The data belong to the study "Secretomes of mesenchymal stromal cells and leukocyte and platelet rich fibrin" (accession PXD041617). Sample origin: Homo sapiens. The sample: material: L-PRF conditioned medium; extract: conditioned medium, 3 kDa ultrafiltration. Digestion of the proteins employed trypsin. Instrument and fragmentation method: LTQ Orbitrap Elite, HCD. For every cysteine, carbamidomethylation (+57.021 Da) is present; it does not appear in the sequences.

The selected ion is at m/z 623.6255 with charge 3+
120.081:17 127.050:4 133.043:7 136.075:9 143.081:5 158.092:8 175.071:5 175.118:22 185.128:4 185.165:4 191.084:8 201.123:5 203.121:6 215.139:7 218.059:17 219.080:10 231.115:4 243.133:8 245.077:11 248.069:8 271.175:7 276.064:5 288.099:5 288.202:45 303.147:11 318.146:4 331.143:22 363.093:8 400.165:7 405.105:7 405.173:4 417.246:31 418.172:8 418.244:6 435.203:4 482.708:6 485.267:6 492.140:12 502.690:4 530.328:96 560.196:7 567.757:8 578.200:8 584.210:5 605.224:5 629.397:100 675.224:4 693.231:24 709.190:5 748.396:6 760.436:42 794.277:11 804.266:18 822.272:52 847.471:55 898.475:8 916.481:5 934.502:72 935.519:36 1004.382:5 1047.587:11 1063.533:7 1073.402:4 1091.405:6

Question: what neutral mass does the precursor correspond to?
A neutral mass of 1867.855 Da follows from (m/z − 1.00728) × 3.

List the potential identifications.
CGISCDELSSMVLELR
Certainty: confident, 99%
Runners-up: none

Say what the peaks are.
* 133.04 = a1+
* 158.09 = y1-NH3+
* 175.07 = internal SS
* 175.12 = y1+
* 191.08 = internal SM-CO
* 201.12 = internal IS
* 203.12 = internal MV-CO
* 215.14 = internal EL-CO
* 218.06 = b2+
* 219.08 = internal SM
* 231.12 = internal MV
* 243.13 = internal EL
* 245.08 = internal DE
* 248.07 = internal SC
* 271.18 = y2-NH3+
* 276.06 = internal CD
* 288.20 = y2+
* 303.15 = a3+
* 318.15 = internal SMV
* 331.14 = b3+
* 400.17 = b4-H2O+
* 405.11 = internal CDE
* 417.25 = y3+
* 418.17 = b4+
* 492.14 = internal SCDE
* 530.33 = y4+
* 560.20 = b5-H2O+
* 578.20 = b5+
* 629.40 = y5+
* 675.22 = b6-H2O+
* 693.23 = b6+
* 760.44 = y6+
* 794.28 = a7+
* 804.27 = b7-H2O+
* 822.27 = b7+
* 847.47 = y7+
* 916.48 = y8-H2O+
* 934.50 = y8+
* 1004.38 = b9-H2O+
* 1047.59 = y9+
* 1091.41 = b10-H2O+